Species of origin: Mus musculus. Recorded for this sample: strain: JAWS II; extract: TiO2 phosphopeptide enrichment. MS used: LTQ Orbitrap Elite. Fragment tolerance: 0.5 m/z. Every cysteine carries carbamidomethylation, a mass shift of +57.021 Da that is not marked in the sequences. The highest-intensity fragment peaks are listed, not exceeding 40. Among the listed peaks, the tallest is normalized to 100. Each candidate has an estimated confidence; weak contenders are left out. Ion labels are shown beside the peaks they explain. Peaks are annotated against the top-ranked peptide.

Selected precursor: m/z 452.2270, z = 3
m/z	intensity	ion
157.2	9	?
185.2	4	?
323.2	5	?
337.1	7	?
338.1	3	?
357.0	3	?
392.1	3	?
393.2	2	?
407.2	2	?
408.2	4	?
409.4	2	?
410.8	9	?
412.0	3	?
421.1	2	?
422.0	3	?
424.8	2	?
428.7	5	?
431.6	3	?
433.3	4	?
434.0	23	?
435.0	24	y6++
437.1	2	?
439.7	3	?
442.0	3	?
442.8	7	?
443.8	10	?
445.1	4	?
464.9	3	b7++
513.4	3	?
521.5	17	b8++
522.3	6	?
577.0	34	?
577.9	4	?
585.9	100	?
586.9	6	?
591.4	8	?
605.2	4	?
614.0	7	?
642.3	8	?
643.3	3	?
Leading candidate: VSHYVRWIS(ph)K, low or VS(ph)HYVRWISK, very low or VSHY(ph)VRWISK, very low
Too few site-determining ions to place the modification firmly.
Neutral mass: 1353.659 Da